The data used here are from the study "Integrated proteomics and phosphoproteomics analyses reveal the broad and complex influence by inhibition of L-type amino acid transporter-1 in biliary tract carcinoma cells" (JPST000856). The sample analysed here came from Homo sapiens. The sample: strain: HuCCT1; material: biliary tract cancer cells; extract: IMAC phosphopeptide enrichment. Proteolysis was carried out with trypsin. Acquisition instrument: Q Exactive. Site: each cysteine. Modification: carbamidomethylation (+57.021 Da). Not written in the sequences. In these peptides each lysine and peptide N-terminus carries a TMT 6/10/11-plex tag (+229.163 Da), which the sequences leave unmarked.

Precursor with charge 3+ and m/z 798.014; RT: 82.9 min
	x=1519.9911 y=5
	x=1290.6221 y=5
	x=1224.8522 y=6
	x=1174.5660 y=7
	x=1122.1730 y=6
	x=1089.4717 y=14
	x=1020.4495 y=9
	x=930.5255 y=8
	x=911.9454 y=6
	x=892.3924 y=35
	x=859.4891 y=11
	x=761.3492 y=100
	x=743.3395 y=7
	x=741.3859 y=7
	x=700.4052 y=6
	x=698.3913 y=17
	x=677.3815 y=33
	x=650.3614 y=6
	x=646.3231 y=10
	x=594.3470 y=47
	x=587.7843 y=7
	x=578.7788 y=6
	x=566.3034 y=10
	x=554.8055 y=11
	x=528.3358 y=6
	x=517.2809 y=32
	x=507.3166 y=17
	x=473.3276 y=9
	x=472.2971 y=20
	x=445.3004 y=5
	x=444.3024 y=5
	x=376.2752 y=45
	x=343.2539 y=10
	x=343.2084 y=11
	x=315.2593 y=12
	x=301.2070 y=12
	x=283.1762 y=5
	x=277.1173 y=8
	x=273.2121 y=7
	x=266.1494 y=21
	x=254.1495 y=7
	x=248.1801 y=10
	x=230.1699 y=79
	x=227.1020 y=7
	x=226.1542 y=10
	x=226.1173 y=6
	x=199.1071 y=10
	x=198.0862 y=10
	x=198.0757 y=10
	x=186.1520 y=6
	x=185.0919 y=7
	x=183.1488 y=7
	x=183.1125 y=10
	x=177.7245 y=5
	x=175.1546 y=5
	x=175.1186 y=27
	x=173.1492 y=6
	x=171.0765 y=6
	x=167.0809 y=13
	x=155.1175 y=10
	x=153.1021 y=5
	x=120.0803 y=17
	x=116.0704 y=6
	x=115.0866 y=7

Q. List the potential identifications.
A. ATDEDMQS(ph)LAS(ph)LM(ox)SMK (99%)

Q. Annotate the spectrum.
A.
761.35,b5
230.17,intact tag
594.35,y3
376.28,y1
892.39,b6
677.38,y4-CH4SO
517.28,b3
507.32,y2
1089.47,b8-H3PO4
301.21,b1
646.32,b4
1020.45,b7
743.34,b5-H2O
741.39,y4
273.21,a1

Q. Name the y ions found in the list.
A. y1, y2, y3 and y4.

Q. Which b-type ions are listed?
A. b1, b3, b4, b5, b6 and b7.